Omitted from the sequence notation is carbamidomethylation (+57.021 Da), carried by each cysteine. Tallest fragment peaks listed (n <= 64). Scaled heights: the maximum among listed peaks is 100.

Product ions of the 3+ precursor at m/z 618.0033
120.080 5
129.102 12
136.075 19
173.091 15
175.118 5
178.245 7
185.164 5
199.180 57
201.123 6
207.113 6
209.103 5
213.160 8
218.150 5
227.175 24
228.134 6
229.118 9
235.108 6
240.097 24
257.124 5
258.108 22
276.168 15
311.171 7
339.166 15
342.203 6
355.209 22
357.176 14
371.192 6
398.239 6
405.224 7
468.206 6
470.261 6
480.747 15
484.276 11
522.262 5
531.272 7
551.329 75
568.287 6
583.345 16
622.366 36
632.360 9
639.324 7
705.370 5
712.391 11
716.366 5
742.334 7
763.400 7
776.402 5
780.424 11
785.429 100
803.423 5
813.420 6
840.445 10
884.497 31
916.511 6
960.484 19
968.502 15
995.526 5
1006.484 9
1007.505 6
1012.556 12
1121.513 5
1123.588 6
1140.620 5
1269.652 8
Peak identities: 218.150 (y2), 355.209 (y3), 551.329 (y5), 276.168 (y5++), 622.366 (y6), 785.429 (y7), 884.497 (y8), 1012.556 (y9), 1140.620 (y10), 1269.652 (y11), 813.420 (y14++), 227.175 (b2), 484.276 (b4), 583.345 (b5), 712.391 (b6), 840.445 (b7), 968.502 (b8), 129.102 (y1-H2O), 201.123 (y2-NH3), 995.526 (y9-NH3), 1123.588 (y10-NH3), 199.180 (a2), 207.113 (int(YA-CO)), 209.103 (int(HA)), 228.134 (int(QV)), 235.108 (int(YA)), 240.097 (int(EQ-H2O)), 257.124 (int(QQ)), 258.108 (int(EQ)), 339.166 (int(EQV-H2O)), 357.176 (int(EQV)), 371.192 (int(IEQ)), 405.224 (int(APVH)), 470.261 (int(IEQV)), 136.075 (imm Y)
Match: LIEQVEQQVYAPVHAK
Chance of being right: 99%
Competing matches: -
Elemental formula: C84H134N22O25; Theoretical neutral mass: 1850.9890 Da; Measured neutral mass: 1850.988 Da
Further peaks fit a co-eluting peptide: LDNEMSVADLK, charge 2, m/z 617.80; its peaks: 229.118 (b2), 632.360 (y6), 763.400 (y7), 1006.484 (y9), 1121.513 (y10)

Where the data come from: The sample under study is from Prevotella intermedia ATCC 25611 = DSM 20706. Protease: trypsin. Analysis was carried out on Orbitrap Fusion Lumos.